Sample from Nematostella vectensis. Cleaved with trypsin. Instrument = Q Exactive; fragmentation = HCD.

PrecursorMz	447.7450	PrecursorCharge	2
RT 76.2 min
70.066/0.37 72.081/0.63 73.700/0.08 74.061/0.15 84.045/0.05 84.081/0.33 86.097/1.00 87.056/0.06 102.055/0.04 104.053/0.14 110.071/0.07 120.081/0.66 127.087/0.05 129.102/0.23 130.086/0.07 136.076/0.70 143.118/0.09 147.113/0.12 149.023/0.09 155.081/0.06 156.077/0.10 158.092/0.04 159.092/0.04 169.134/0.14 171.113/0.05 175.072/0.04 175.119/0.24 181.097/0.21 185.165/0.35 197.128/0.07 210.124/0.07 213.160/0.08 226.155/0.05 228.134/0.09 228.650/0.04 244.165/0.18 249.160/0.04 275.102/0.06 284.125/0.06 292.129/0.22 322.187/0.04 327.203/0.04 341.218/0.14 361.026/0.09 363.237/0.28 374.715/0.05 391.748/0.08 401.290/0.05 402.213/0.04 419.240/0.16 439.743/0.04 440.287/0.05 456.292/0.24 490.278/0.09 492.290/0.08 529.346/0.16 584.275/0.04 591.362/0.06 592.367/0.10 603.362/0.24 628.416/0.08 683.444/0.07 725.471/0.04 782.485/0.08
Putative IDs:
#1 YQFPALR - 0.70
Measured neutral mass: 893.475 Da
Fragment assignments: 70.066 [imm. P] | 84.045 [imm. Q-NH3] | 86.097 [imm. L/I] | 120.081 [imm. F] | 136.076 [imm. Y] | 158.092 [y1-NH3] | 175.119 [y1] | 228.650 [y4++] | 275.102 [b2-NH3] | 292.129 [b2] | 456.292 [y4] | 603.362 [y5]